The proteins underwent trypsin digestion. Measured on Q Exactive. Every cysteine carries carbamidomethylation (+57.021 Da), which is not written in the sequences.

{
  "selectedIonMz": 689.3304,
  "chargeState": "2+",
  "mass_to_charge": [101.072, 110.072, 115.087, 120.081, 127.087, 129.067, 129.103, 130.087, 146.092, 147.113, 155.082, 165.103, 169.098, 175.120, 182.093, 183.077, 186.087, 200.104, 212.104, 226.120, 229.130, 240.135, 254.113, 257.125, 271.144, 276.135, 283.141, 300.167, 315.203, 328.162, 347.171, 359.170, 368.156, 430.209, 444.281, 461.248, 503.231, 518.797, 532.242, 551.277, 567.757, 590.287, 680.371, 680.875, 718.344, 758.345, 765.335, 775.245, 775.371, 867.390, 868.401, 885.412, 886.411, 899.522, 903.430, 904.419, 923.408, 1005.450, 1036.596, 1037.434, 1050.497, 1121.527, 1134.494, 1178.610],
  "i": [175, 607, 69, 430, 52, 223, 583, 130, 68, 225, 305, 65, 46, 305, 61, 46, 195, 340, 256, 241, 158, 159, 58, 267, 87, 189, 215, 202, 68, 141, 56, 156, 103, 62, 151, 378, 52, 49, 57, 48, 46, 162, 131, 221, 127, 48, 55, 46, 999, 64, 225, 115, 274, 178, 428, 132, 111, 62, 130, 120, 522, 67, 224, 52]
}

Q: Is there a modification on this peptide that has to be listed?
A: Nope.

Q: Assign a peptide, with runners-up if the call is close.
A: GAAGAFQGQEGTQR
Match confidence: 99%

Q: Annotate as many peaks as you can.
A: 101.072 is a2; 120.081 is imm(F); 129.067 is b2; 175.120 is y1; 182.093 is b3-H2O; 186.087 is QG internal; 200.104 is b3; 229.130 is a4; 257.125 is b4; 276.135 is FQ internal; 300.167 is a5; 328.162 is b5; 347.171 is AFQ internal; 461.248 is y4; 590.287 is y5; 718.344 is y6; 758.345 is y7-NH3; 775.371 is y7; 885.412 is y8-H2O; 886.411 is y8-NH3; 903.430 is y8; 1050.497 is y9; 1121.527 is y10

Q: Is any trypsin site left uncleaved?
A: No missed cleavages.

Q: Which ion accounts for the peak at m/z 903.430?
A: m/z 903.430 is assigned as y8, that is, the last 8 residues (QGQEGTQR), charge 1+.

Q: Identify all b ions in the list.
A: b2, b3, b4 and b5.

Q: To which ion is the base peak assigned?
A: The ion y7 gives the peak at m/z 775.371; it corresponds to the last 7 residues (GQEGTQR), charge 1+.